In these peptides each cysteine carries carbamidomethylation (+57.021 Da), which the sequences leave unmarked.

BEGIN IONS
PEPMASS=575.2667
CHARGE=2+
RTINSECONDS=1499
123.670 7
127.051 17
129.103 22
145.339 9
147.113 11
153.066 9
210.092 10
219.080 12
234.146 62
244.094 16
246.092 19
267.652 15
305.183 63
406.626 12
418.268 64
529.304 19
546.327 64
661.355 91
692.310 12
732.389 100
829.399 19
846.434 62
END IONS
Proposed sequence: GDMNADQLASK (confidence 0.99)
PTMs: none | Elemental formula: C45H76N14O19S | Theoretical neutral mass: 1148.5132 Da | Precursor error: +4.9 ppm | Matched intensity: 83% | Bonds covered: 8 of 10 | Taxon: Homo sapiens | Precursor neutral mass: 1148.519 Da | Stretches of unproven order: G1-M3
Peaks accounted for:
129.10,y1-H2O
147.11,y1
234.15,y2
244.09,internal-DQ
246.09,internal-MN
305.18,y3
418.27,y4
529.30,y5-NH3
546.33,y5
661.36,y6
732.39,y7
846.43,y8

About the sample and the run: The sample was prepared from Homo sapiens. Method used for fragmentation: HCD.